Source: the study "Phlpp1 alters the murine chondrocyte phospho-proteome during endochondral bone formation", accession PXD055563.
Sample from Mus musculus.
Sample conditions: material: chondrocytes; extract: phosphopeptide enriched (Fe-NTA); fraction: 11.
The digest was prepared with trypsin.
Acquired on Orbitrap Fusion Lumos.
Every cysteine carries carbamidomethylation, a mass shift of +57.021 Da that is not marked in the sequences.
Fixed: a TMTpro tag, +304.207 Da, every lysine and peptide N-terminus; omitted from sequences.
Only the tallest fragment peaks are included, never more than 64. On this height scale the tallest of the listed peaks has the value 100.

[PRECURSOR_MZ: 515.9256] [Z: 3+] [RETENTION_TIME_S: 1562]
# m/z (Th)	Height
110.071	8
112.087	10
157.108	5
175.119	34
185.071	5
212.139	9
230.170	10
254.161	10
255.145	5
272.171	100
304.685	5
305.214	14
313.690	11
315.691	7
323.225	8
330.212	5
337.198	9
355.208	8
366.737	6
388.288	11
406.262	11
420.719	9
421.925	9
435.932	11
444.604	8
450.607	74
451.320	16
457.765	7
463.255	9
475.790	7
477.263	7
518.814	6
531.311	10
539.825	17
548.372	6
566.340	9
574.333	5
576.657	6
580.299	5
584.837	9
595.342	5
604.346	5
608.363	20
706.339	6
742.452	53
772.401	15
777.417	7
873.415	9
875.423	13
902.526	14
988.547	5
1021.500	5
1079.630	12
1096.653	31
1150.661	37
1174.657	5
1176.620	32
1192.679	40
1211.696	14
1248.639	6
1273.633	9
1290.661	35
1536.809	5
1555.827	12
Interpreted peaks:
- y1 +R, 175.119
- y2 +P, 272.171
- y5 +PRT[Phospho], 706.339
- b1 +T, 406.262
- b3 2+ +PR, 330.212
- b4 2+ +T[Phospho], 420.719
- y1-H2O, 157.108
- y2-H2O, 254.161
- y2-NH3, 255.145
- y3-H3PO4, 355.208
- y5-H3PO4, 608.363
- y5-H3PO4 2+, 304.685
- b4-H3PO4, 742.452
- b7-H3PO4, 1176.620
- imm(R-NH3), 112.087
- whole tag, 305.214
Possible sequences:
1) TPRT[Phospho]PRT[Phospho]PR (prob. 99%)
Formula: C53[13C]7H107N19[15N]2O22P2; Mass error: -0.0 ppm; Matched intensity: 36%; Backbone bonds with an ion: 5 of 8; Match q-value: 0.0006; Measured neutral mass: 1544.755 Da; Order not shown by the fragments: P2-R3, P5-T7